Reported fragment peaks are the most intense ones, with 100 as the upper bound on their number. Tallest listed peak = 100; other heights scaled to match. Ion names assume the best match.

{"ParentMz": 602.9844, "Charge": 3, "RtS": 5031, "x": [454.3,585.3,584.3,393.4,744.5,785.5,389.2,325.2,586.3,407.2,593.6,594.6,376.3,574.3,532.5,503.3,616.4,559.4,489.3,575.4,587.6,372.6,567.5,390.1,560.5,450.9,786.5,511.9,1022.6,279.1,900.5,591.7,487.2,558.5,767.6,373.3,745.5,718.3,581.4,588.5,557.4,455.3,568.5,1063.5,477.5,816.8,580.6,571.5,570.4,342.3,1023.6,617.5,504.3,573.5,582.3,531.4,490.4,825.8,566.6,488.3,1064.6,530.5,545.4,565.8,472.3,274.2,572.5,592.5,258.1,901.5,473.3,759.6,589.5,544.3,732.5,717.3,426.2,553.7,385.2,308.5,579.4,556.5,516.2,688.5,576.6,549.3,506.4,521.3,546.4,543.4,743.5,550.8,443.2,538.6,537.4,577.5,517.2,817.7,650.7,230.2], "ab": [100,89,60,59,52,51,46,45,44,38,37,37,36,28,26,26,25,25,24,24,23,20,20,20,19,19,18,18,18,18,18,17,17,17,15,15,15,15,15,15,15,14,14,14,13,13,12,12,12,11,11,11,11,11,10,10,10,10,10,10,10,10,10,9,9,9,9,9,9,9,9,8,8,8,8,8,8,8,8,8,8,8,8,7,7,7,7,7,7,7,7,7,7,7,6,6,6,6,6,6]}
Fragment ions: [(274.2, "y2"), (373.3, "y3"), (559.4, "y4"), (688.5, "y5"), (785.5, "y6"), (393.4, "y6++"), (900.5, "y7"), (450.9, "y7++"), (1063.5, "y8"), (532.5, "y8++"), (503.3, "b2"), (616.4, "b3"), (744.5, "b4"), (454.3, "b5++"), (1022.6, "b6"), (511.9, "b6++"), (767.6, "b10++"), (504.3, "b2 isotope"), (617.5, "b3 isotope"), (745.5, "b4 isotope"), (786.5, "y6 isotope"), (901.5, "y7 isotope"), (1023.6, "b6 isotope"), (1064.6, "y8 isotope")]
Candidates, best first:
1. [TMT6plex]-LC[Carbamidomethyl]LQYDPEWVVR	99%
Elemental formula: C80[13C]4H128N19[15N]O22S | Explained intensity: 33% | Bonds covered: 9 of 11 | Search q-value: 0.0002 | Neutral mass: 1805.931 Da

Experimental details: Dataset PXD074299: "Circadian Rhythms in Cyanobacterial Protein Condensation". Taxon: Synechococcus elongatus PCC 7942 = FACHB-805. Sample details: strain: PCC 7942; time: dawn; extract: soluble supernatant fraction. Proteins were digested with trypsin. Peptides were fragmented with CID and the spectra were recorded on Orbitrap Fusion Lumos. MS2 resolution: low (0.5 m/z tolerance).